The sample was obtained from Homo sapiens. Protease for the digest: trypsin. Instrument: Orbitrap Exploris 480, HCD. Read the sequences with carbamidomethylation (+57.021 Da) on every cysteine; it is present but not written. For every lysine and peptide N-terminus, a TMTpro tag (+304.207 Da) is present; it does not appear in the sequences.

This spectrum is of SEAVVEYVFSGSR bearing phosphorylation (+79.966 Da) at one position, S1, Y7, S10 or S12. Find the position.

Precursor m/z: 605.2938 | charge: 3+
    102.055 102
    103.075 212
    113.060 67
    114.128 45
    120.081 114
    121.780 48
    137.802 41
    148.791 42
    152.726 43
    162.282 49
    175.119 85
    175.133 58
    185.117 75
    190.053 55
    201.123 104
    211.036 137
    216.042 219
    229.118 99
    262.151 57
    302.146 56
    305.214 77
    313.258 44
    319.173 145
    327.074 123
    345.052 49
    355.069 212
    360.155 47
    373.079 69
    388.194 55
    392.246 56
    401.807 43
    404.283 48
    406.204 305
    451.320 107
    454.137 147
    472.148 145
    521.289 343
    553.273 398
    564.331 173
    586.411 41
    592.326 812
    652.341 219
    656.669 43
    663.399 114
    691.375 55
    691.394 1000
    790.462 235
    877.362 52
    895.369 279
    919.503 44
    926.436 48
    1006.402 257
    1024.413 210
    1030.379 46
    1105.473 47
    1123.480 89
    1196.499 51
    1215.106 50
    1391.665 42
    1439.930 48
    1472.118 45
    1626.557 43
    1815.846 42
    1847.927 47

The observation of y4 at 406.204, y5 at 553.273 and y6 at 652.341 is consistent with Y7 and inconsistent with S10. Fits Y7, not S12: y4 at 406.204, y5 at 553.273 and y6 at 652.341. For b2 at 521.289, b3 at 592.326 and b4 at 691.394, Y7 gives a match and placement on S1 gives none. The modified site is Y7, giving SEAVVEY[Phospho]VFSGSR.

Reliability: very high, 99%
What each peak is: 175.12 [y1], 262.15 [y2], 319.17 [y3], 406.20 [y4], 553.27 [y5], 652.34 [y6], 895.37 [y7], 1024.41 [y8], 1123.48 [y9], 392.25 [b1], 521.29 [b2], 592.33 [b3], 691.39 [b4], 790.46 [b5], 919.50 [b6], 302.15 [y3-17], 388.19 [y4-18], 877.36 [y7-18], 1006.40 [y8-18], 1105.47 [y9-18], 564.33 [a3], 663.40 [a4], 201.12 [internal VE-28], 229.12 [internal VE], 355.07 [internal EY[Phospho]-18], 373.08 [internal EY[Phospho]], 454.14 [internal VEY[Phospho]-18], 472.15 [internal VEY[Phospho]], 102.06 [imm. E], 120.08 [imm. F], 216.04 [imm. Y(ph)], 305.21 [whole tag]